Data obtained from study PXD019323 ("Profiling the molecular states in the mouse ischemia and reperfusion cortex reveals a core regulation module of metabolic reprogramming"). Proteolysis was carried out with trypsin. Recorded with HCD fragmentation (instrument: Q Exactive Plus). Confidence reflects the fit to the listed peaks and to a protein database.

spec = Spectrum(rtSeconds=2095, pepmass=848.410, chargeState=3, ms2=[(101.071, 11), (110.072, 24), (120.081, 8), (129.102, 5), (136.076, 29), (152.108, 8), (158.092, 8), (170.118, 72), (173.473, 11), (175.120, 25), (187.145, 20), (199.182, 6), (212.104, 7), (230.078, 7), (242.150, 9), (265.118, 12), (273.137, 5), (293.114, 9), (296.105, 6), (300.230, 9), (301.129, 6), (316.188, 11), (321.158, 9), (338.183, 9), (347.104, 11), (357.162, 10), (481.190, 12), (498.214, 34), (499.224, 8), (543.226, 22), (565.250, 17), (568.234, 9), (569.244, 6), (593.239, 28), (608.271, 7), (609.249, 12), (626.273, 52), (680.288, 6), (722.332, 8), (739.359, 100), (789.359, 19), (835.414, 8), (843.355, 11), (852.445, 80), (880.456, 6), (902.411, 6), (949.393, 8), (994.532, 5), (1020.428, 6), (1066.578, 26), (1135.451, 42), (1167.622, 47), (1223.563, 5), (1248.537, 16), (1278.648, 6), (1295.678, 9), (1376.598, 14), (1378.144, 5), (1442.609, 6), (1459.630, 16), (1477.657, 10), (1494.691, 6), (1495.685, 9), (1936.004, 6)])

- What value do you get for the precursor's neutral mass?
  2542.208 Da, found by subtracting 1.00728 from the m/z and multiplying the difference by 3.

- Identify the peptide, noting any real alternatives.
  YEYHPVC[Carbamidomethyl]ADLQTK[hydroxyisobutyryl]ILQC[Carbamidomethyl]YR (90%)

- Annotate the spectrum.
  101.071 → Imm-Q
110.072 → Imm-H
136.076 → Imm-Y
158.092 → y1-NH3+
175.120 → y1+
242.150 → int LQ
265.118 → a2+
273.137 → int YH-CO
293.114 → b2+
301.129 → int YH
316.188 → int TK[hydroxyisobutyryl]
321.158 → y2-NH3+
338.183 → y2+
347.104 → int C[Carbamidomethyl]AD
357.162 → int PVC[Carbamidomethyl]
481.190 → y3-NH3+
498.214 → y3+
543.226 → int PVC[Carbamidomethyl]AD
565.250 → int LQC[Carbamidomethyl]Y
568.234 → b9++
593.239 → b4+
609.249 → y4-NH3+
626.273 → y4+
680.288 → b11-NH3++
722.332 → y5-NH3+
739.359 → y5+
789.359 → b6+
835.414 → y6-NH3+
852.445 → y6+
949.393 → b7+
1020.428 → b8+
1066.578 → y7+
1135.451 → b9+
1167.622 → y8+
1248.537 → b10+
1278.648 → y9-NH3+
1295.678 → y9+
1376.598 → b11+
1459.630 → b12-H2O+
1477.657 → b12+

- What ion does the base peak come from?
  The peak at m/z 739.359 comes from y5+, that is, the last 5 residues (LQCYR), charge 1+.